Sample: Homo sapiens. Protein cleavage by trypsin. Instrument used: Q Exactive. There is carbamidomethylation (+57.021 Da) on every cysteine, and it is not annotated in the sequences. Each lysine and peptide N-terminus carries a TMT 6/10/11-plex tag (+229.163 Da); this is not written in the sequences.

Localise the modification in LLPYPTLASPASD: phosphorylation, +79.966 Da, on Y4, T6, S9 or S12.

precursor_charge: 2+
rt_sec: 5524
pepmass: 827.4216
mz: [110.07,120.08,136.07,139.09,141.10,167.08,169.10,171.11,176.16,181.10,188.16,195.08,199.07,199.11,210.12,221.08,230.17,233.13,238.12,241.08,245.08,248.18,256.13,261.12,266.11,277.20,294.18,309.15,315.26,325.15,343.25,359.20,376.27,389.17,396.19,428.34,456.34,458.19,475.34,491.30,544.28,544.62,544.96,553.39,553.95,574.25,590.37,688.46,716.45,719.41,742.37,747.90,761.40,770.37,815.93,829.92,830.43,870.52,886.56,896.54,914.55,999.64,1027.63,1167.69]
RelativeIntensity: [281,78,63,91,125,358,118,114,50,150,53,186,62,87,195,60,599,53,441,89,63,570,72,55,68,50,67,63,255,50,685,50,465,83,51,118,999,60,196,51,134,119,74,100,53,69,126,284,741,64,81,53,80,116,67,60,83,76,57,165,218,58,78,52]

ion(s): b6 at 914.55 and b7 at 1027.63 | fits: S9 | does not fit: T6. The fragment evidence, y2 at 221.08 and y4 at 389.17, agrees with S9 but not with S12. b4 at 716.45, b6 at 914.55 and b7 at 1027.63: consistent with S9, not with Y4. The answer is S9, corresponding to LLPYPTLAS(+79.97)PASD.

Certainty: firm, 99%
Matched peaks: y2 (221.08); y4 (389.17); b1 (343.25); b2 (456.34); b3 (553.39); b4 (716.45); b6 (914.55); b7 (1027.63); y5-H3PO4 (458.19); b6-H2O (896.54); b9-H3PO4 (1167.69); a1 (315.26); a2 (428.34); a4 (688.46); a6 (886.56); a7 (999.64); internal PAS-H2O (238.12); internal PAS (256.13); imm(Y) (136.07); whole tag (230.17)